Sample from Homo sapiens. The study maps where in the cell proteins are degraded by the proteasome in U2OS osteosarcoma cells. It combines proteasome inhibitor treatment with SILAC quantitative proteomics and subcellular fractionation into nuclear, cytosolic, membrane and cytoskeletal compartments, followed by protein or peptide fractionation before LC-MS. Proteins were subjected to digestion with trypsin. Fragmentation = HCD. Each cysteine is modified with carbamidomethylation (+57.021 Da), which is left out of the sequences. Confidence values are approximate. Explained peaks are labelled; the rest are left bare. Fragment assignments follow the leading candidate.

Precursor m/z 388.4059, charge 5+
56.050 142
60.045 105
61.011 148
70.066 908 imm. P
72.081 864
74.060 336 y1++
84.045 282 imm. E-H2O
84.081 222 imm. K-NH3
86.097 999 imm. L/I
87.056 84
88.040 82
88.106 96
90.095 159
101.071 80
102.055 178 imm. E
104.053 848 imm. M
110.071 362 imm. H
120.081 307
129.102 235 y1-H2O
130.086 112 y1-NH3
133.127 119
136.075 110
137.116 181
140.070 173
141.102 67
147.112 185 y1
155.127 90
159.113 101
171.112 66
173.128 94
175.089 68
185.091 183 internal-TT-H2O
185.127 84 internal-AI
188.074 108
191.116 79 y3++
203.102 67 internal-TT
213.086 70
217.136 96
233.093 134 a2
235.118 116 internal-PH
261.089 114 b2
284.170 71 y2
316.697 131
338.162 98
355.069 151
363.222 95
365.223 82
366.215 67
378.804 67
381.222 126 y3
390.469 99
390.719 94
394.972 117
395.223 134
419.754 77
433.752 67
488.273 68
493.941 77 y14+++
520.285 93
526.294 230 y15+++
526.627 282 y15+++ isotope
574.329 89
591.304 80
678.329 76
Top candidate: METPAIRPPPHGTTAPHK
Confidence: toss-up
Alternatives: TTDIVIRIGNTEDGAPHK at M+1 (long shot)
Observed mass: 1936.993 Da